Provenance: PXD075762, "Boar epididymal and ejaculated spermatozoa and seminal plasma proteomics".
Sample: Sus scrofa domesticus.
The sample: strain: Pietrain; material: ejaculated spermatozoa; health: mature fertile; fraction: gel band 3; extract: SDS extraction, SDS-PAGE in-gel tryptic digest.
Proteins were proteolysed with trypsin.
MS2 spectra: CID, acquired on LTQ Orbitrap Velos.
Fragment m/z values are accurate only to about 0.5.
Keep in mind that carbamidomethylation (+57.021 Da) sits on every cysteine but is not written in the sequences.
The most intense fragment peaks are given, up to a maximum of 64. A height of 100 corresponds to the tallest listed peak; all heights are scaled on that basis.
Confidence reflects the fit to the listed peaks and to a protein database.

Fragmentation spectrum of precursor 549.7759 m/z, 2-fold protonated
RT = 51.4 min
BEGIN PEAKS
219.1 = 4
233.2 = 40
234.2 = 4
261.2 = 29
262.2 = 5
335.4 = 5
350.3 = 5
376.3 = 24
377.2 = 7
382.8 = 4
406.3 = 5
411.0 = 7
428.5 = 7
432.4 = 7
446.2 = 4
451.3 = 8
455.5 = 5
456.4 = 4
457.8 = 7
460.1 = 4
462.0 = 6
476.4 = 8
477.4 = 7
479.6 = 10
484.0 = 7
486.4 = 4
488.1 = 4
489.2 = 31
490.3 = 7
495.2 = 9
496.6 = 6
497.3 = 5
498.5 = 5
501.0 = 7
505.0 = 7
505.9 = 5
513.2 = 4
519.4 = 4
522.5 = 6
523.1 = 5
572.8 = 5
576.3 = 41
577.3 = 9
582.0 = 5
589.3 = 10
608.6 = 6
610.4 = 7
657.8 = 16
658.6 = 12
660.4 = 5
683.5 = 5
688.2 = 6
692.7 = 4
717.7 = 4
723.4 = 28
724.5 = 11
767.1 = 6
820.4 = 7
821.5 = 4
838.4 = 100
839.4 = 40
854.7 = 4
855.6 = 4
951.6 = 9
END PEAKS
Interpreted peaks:
m/z 335.4: y3
m/z 432.4: y4
m/z 489.2: y5
m/z 576.3: y6
m/z 723.4: y7
m/z 838.4: y8
m/z 951.6: y9
m/z 476.4: y9^2
m/z 261.2: b2
m/z 376.3: b3
m/z 610.4: b5
m/z 820.4: y8-H2O
m/z 233.2: a2
m/z 495.2: a4
m/z 377.2: b3 13C
m/z 490.3: y5 13C
m/z 577.3: y6 13C
m/z 724.5: y7 13C
m/z 839.4: y8 13C
What it could be:
- FLDFSGPSTK [0.99]
PTMs: none; Elemental formula: C51H75N11O16; Precursor error: -1.9 ppm; Intensity explained: 62%; Bonds covered: 7 of 9; Order taken from the database: S8-K10